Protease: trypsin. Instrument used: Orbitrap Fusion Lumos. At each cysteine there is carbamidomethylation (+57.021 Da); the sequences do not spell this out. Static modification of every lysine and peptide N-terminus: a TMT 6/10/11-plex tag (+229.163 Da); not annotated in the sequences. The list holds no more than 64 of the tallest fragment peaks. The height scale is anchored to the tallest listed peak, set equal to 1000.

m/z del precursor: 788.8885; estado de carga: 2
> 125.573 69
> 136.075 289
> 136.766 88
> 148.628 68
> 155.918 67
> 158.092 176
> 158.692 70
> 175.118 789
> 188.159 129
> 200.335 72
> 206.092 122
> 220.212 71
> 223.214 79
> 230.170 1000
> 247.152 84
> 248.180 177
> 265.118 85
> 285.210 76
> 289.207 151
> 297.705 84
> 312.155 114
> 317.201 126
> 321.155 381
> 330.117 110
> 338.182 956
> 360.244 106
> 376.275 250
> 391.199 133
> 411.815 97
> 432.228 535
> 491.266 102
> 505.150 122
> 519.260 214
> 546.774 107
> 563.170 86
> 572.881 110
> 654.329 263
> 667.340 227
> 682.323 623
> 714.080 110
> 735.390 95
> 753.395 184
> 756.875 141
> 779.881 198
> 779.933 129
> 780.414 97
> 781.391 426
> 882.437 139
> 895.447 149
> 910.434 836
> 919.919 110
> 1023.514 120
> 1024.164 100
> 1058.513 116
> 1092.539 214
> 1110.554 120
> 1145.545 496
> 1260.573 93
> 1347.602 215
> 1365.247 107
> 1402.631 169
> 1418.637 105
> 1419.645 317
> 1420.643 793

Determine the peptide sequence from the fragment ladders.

Neutral precursor mass: 1575.762 Da, from m/z 788.8885 at charge 2+.

y ladder, read from the C-terminal end, beginning with water plus a proton (19.018):
y1 175.118: +156.100 = R
y2 338.182: +163.064 = Y
y ion 667.340: +329.158 = a stretch that the mass alone does not identify
y ion 895.447: +228.107 = possibly D + L/I, or E + V, or M + P
y ion 1058.513: +163.066 = Y
y ion 1145.545: +87.032 = S
y ion 1260.573: +115.028 = D
Last y ion to whole peptide (MH+): 316.20 = S with the terminal +229.16

Start at 1.007 (a proton) and follow the b series from the N-terminus:
b1 317.201: +316.194 = S with the terminal +229.16
b2 432.228: +115.027 = D
b3 519.260: +87.032 = S
b4 682.323: +163.063 = Y
b5 781.391: +99.068 = V
b6 910.434: +129.043 = E
b7 1023.514: +113.080 = L/I
b8 1110.554: +87.040 = S
What remains between the final b ion and the whole peptide (MH+, less water)? 448.21 = a stretch that the mass alone does not identify

From b 1110.554, y 338.182 and the neutral mass: 129.04 = E

With a calculated mass of 1575.762 Da, SDSYVELSEYR is the matched peptide. Telling L from I takes more than these masses.

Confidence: almost certain
Ions assigned:
230.170	cleaved tag
338.182	y2
910.434	b6
175.118	y1
682.323	b4
432.228	b2
1145.545	y9
781.391	b5
321.155	y2-17
136.075	imm Y
654.329	a4
667.340	y5
519.260	b3
1092.539	b8-18
779.881	parent-18^2
753.395	a5
158.092	y1-17
289.207	a1
895.447	y7
882.437	a6
317.201	b1
1110.554	b8
1023.514	b7
1058.513	y8
491.266	a3
1260.573	y10